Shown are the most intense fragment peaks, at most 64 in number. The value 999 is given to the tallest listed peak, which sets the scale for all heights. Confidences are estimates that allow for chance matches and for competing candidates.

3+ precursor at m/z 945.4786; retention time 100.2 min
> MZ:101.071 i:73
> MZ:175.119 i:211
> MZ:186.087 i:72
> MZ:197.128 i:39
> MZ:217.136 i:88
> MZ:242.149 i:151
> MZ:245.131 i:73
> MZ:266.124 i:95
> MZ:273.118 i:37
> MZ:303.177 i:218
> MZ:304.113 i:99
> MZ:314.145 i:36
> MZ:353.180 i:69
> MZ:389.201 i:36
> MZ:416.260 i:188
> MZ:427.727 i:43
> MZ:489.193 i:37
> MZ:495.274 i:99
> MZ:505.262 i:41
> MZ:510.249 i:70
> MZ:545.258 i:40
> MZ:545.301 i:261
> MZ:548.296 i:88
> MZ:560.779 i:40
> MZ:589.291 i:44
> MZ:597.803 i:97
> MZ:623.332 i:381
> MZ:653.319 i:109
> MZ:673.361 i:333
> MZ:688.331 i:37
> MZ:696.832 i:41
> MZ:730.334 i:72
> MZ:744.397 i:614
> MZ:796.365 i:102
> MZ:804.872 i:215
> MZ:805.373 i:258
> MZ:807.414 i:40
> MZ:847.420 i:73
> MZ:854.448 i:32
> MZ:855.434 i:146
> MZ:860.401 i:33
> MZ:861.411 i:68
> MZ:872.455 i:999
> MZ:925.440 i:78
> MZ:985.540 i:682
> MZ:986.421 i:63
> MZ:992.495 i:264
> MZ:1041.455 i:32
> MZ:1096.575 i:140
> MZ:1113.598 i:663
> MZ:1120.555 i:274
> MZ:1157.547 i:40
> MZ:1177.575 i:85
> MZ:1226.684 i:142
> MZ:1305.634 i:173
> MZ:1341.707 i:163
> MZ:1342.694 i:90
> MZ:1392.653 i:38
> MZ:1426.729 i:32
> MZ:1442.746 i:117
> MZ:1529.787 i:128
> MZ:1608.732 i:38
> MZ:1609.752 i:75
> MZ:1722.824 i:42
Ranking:
* IMIHQPSGGAQGQSTDIQIQAQEIQR | high, 99%
Modified residues: none; Formula: C118H196N38O41S; Calculated mass: 2833.4141 Da; Error: -0.0 ppm; Explained intensity: 90%; Cleavages seen: 20 of 25; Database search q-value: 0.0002; Neutral mass: 2833.414 Da
Peak assignments: imm. Q 101.071, y1+ 175.119, int(QG) 186.087, a2+ 217.136, int(IQ) 242.149, b2+ 245.131, int(HQ) 266.124, int(GQS) 273.118, y2+ 303.177, int(STD) 304.113, int(QGQ) 314.145, y3+ 416.260, y7-H2O++ 427.727, b4+ 495.274, int(MIHQ) 510.249, y4+ 545.301, y9-H2O++ 548.296, b11++ 560.779, b12++ 589.291, b5+ 623.332, b13++ 653.319, y5+ 673.361, b14++ 696.832, y6+ 744.397, b16-NH3++ 796.365, b16++ 804.872, b16++ M+1 805.373, b7+ 807.414, y7-H2O+ 854.448, y7-NH3+ 855.434, b17++ 861.411, y7+ 872.455, b18++ 925.440, y8+ 985.540, b10+ 992.495, y9-NH3+ 1096.575, y9+ 1113.598, b11+ 1120.555, b12+ 1177.575, y10+ 1226.684, b13+ 1305.634, y11+ 1341.707, b14+ 1392.653, y12+ 1442.746, y13+ 1529.787, b16+ 1608.732

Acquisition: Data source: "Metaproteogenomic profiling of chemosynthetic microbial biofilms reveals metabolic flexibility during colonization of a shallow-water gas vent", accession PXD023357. Sample details: organism: microbial mat metagenome (Epsilon- and Gammaproteobacteria); material: filamentous microbial biofilm; setting: shallow-water marine gas vent, about 3 m depth; extract: total protein, Laemmli buffer and urea, in-gel trypsin digest; method: label-free nanoLC-MS/MS, C18, Q Exactive HF, data-dependent acquisition. Digested with trypsin.